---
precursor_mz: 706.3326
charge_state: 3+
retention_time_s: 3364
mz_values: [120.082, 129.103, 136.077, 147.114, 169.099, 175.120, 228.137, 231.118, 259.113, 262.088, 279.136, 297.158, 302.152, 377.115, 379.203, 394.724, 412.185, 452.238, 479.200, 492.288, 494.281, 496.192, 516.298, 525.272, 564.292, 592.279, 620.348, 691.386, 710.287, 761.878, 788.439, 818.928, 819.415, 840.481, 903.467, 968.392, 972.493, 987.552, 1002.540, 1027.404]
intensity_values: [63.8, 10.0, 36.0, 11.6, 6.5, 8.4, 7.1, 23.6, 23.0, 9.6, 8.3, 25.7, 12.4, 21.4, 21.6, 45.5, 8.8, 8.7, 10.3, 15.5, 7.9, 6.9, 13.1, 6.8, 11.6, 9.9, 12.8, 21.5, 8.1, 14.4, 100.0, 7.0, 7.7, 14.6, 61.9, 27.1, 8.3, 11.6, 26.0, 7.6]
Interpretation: LC[Carbamidomethyl]YGLN[Deamidated]MDFVDPAQITMK
Posterior probability: 99%
Molecular formula: C93H145N21O29S3
Calculated mass: 2115.9679 Da
Precursor mass error: +3.8 ppm
Backbone bonds with an ion: 9 of 17
Observed mass: 2115.976 Da
Assigned peaks:
788.44: y7
120.08: Imm-F
903.47: y8
394.72: y7 2+
136.08: Imm-Y
968.39: b8
1002.54: y9
297.16: PAQ internal
379.20: y3
691.39: y6
492.29: y4
620.35: y5
147.11: y1
129.10: y1-H2O
412.19: DPAQ internal
452.24: y8 2+
169.10: PA internal

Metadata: Sample: Homo sapiens. Digested with trypsin. Fragmentation technique: HCD.